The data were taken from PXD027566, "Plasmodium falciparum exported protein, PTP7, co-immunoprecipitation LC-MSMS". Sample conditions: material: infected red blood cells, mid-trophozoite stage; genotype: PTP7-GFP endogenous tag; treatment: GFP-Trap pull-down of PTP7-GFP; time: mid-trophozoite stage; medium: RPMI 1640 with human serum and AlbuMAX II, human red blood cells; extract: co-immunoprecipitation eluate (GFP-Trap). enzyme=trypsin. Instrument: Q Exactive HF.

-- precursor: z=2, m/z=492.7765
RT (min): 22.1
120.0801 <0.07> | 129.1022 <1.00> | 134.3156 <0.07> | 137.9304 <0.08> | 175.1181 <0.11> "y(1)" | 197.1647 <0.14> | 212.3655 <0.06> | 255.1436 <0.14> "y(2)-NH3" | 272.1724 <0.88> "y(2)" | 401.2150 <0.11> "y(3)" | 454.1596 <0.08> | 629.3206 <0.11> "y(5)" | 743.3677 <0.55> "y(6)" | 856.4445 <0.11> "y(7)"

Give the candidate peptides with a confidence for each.
KINLDEPR
Reliability: 0.99

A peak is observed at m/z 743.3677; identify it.
The ion observed at m/z 743.3677 is y(6). It represents the last 6 residues (NLDEPR), charge 1+.

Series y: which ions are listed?
y1, y2, y3, y5, y6 and y7.

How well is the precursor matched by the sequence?
By calculation the m/z is 492.7773, which means an error of -1.6 ppm.